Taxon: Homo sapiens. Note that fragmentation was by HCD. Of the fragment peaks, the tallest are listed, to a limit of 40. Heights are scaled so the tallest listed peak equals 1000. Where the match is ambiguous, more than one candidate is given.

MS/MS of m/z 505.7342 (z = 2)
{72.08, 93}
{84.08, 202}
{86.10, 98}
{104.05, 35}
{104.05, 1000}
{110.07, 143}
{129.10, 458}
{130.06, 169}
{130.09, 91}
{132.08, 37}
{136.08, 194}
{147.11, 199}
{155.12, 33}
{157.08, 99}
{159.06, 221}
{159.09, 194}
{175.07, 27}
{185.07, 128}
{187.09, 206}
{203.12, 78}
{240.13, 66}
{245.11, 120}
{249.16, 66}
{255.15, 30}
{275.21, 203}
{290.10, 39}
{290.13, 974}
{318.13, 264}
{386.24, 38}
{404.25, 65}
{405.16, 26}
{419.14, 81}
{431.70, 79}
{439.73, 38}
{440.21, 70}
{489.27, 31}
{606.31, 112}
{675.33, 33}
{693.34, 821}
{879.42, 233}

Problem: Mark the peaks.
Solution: 147.11 (y1 +K), 275.21 (y2 +K), 404.25 (y3 +E), 606.31 (y5 +SD), 693.34 (y6 +S), 879.42 (y7 +W), 440.21 (y7(2+)), 318.13 (b2 +MW), 405.16 (b3 +S), 129.10 (y1-H2O), 130.09 (y1-NH3), 386.24 (y3-H2O), 675.33 (y6-H2O), 431.70 (y7-NH3(2+)), 290.13 (a2), 175.07 (int. SS), 290.10 (int. SSD), 419.14 (int. SSDE), 84.08 (K-NH3 immonium), 104.05 (M immonium), 159.09 (W immonium)

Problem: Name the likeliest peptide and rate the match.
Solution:
* MWSSDEKK, 0.99

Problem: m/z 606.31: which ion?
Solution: m/z: 606.31 | Ion: y5 | Description: the last 5 residues (SDEKK), charge 1+